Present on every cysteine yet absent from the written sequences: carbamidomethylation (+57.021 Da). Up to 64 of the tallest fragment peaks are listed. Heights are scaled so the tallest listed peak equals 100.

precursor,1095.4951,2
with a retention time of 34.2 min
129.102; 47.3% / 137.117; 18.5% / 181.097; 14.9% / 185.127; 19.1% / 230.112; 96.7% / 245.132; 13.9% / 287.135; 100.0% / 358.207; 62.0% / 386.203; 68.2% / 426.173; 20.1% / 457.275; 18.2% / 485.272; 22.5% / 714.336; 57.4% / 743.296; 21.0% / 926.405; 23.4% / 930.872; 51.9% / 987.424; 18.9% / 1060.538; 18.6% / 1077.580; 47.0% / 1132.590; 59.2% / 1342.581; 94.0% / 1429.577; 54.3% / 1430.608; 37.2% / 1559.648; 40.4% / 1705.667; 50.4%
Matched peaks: 185.13 (y1); 714.34 (y6); 987.42 (y9); 1342.58 (y12); 230.11 (b2); 287.14 (b3); 386.20 (b4); 485.27 (b5); 358.21 (a4); 457.28 (a5)
Proposed sequence: TQGVVFESPEESADQSQADR(+10.01)
Est. probability: 90%
Modified residues: a heavy SILAC label on R20
Monoisotopic mass: 2188.9748 Da
Error: +0.4 ppm
Share of listed intensity explained: 52%
From protein: 5' exonuclease Apollo (DCLRE1B, Q9H816)
Position in protein: 349-368

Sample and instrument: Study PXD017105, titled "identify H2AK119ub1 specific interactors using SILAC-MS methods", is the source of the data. Source organism: Homo sapiens. The digesting enzyme was trypsin. Fragmentation was carried out by HCD, with Q Exactive as the instrument.